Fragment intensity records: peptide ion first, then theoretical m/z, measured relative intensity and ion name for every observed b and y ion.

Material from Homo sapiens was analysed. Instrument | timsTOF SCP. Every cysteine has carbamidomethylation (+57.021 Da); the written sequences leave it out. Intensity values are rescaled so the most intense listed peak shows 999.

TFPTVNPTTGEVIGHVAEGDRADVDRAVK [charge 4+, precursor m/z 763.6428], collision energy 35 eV
346.176  614 "b3+"
447.224  607 "b4+"
473.319  407 "y4+"
546.292  422 "b5+"
601.318  651 "y11++"
660.335  584 "b6+"
701.358  999 "y13++"
847.932  407 "y16++"
959.483  355 "b9+"
1018.530  792 "y19++"
1029.580  185 "y9+"
1047.040  607 "y20++"
1097.564  511 "y21++"
1196.614  799 "y23++"

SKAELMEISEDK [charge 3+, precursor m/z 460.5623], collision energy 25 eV
416.214  900 "b4+"
478.214  594 "y4+"
529.298  633 "b5+"
547.258  999 "y9++"
591.298  920 "y5+"
720.341  692 "y6+"
789.381  752 "b7+"

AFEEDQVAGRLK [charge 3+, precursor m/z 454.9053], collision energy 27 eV
260.197  299 "y2+"
443.759  458 "y8++"
473.319  675 "y4+"
508.280  659 "y9++"
544.357  891 "y5+"
552.259  263 "b10++"
572.801  726 "y10++"
592.225  293 "b5+"
643.425  268 "y6+"
646.336  999 "y11++"
771.484  51 "y7+"
819.352  196 "b7+"
886.510  397 "y8+"
1015.553  299 "y9+"

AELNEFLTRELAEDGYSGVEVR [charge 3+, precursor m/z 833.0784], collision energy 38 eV
314.171  533 "b3+"
403.230  466 "y3+"
428.214  320 "b4+"
557.257  486 "b5+"
559.320  633 "y5+"
591.275  579 "y11++"
646.352  626 "y6+"
694.364  999 "b12++"
790.389  666 "y14++"
809.415  440 "y7+"
840.913  500 "y15++"
866.437  220 "y8+"
897.455  506 "y16++"
970.989  559 "y17++"
981.464  406 "y9+"
1181.543  480 "y11+"
1213.595  606 "y21++"

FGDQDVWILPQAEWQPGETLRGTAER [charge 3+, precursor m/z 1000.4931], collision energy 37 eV
448.183  367 "b4+"
533.268  484 "y5+"
657.842  70 "y12++"
662.278  609 "b6+"
848.357  702 "b7+"
961.441  999 "b8+"
963.477  859 "y17++"
1020.019  929 "y18++"
1074.526  539 "b9+"
1076.561  851 "y19++"
1169.601  390 "y20++"
1370.674  70 "b12+"

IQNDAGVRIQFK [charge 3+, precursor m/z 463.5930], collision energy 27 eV
242.150  400 "b2+"
294.181  438 "y2+"
395.750  614 "y6++"
422.240  266 "y3+"
424.261  999 "y7++"
459.780  447 "y8++"
517.293  504 "y9++"
535.324  657 "y4+"
542.257  533 "b5+"
574.315  989 "y10++"
599.278  347 "b6+"
638.344  961 "y11++"
691.425  376 "y5+"
790.493  442 "y6+"
847.515  252 "y7+"
854.448  271 "b8+"
918.552  542 "y8+"
1033.579  390 "y9+"
1095.591  352 "b10+"
1147.622  276 "y10+"

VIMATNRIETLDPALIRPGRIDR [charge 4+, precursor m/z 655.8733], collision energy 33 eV
213.160  242 "b2+"
344.200  30 "b3+"
415.237  162 "b4+"
450.260  272 "b8++"
491.799  228 "y8++"
514.781  237 "b9++"
632.386  999 "y11++"
689.899  350 "y12++"
713.405  308 "y6+"
746.441  237 "y13++"
763.406  25 "b14++"
786.429  250 "b7+"
796.965  217 "y14++"
918.029  278 "y16++"
1028.556  259 "b9+"
1053.101  193 "y18++"
1129.603  118 "b10+"
1357.714  66 "b12+"

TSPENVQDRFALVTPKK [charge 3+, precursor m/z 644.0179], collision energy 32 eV
372.261  670 "y3+"
415.182  348 "b4+"
473.308  412 "y4+"
529.225  470 "b5+"
587.778  522 "b10++"
623.297  986 "b11++"
651.880  767 "y11++"
685.461  348 "y6+"
756.498  735 "y7+"
758.436  825 "y13++"
822.957  999 "y14++"
871.483  986 "y15++"
1059.667  380 "y9+"

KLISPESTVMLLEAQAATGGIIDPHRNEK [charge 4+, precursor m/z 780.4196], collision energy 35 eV
390.198  220 "y3+"
442.302  576 "b4+"
543.797  999 "b10++"
546.299  686 "y4+"
668.852  728 "y12++"
704.371  457 "y13++"
739.889  601 "y14++"
780.411  390 "y6+"
839.437  914 "y16++"
856.477  533 "b8+"
895.438  610 "y7+"
903.958  279 "y17++"
955.546  296 "b9+"
960.500  880 "y18++"
1086.586  525 "b10+"
1226.137  76 "y23++"

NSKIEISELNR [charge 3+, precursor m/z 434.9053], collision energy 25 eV
289.162  398 "y2+"
309.664  622 "y5++"
330.177  556 "b3+"
402.246  738 "y3+"
443.261  203 "b4+"
531.289  642 "y4+"
572.304  460 "b5+"
594.833  37 "y10++"
618.321  999 "y5+"
685.388  191 "b6+"
731.405  220 "y6+"
860.447  340 "y7+"

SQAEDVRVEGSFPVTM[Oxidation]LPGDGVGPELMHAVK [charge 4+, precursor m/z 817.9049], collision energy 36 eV
287.135  365 "b3+"
579.773  701 "b11++"
630.273  470 "b6+"
653.307  999 "b12++"
698.402  388 "y6+"
703.858  895 "y14++"
786.374  492 "b7+"
875.409  224 "b16++"
884.442  798 "y17++"
981.519  418 "y9+"
982.503  559 "y19++"
1128.064  328 "y22++"

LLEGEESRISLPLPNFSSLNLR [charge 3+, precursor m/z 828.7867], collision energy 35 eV
356.218  232 "b3+"
402.246  289 "y3+"
514.275  298 "b9++"
515.330  191 "y4+"
524.283  999 "y9++"
542.282  207 "b5+"
557.791  344 "b10++"
580.825  311 "y10++"
602.362  60 "y5+"
614.333  322 "b11++"
629.351  333 "y11++"
662.859  30 "b12++"
685.893  336 "y12++"
689.394  232 "y6+"
719.401  243 "b13++"
729.409  314 "y13++"
767.927  330 "b14++"
785.951  268 "y14++"
836.462  273 "y7+"
907.518  180 "y16++"
914.458  221 "b8+"
950.505  295 "y8+"
1047.558  276 "y9+"
1065.071  153 "y19++"
1114.574  156 "b10+"
1129.592  93 "y20++"
1160.642  126 "y10+"
1227.658  377 "b11+"
1257.695  136 "y11+"

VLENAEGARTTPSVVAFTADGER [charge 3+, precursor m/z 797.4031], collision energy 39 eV
213.160  333 "b2+"
342.202  359 "b3+"
361.183  294 "y3+"
433.704  554 "y8++"
456.245  359 "b4+"
476.210  653 "y4+"
483.238  246 "y9++"
527.282  389 "b5+"
547.247  515 "y5+"
571.794  636 "b11++"
576.288  450 "y11++"
624.815  441 "y12++"
648.295  402 "y6+"
656.325  221 "b6+"
663.836  506 "b13++"
675.338  536 "y13++"
713.346  679 "b7+"
713.370  242 "b14++"
795.363  363 "y7+"
798.423  459 "b16++"
803.913  380 "y15++"
866.400  999 "y8+"
867.942  264 "y17++"
922.481  43 "b18++"
932.463  614 "y18++"
940.485  251 "b9+"
965.469  251 "y9+"
967.982  532 "y19++"
1025.003  394 "y20++"
1064.537  212 "y10+"
1089.525  623 "y21++"
1142.580  238 "b11+"
1146.067  190 "y22++"
1151.569  363 "y11+"
1248.622  441 "y12+"
1326.665  260 "b13+"
1425.733  320 "b14+"

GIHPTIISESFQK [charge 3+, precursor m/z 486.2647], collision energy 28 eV
255.140  335 "y4++"
275.171  192 "y2+"
308.172  550 "b3+"
363.177  200 "y6++"
405.224  184 "b4+"
410.240  200 "b8++"
422.240  190 "y3+"
506.272  734 "b5+"
509.272  597 "y4+"
575.311  153 "y10++"
619.356  496 "b6+"
638.314  190 "y5+"
725.346  999 "y6+"
732.440  227 "b7+"
819.472  78 "b8+"
838.430  55 "y7+"
948.515  100 "b9+"
951.515  20 "y8+"
1035.547  96 "b10+"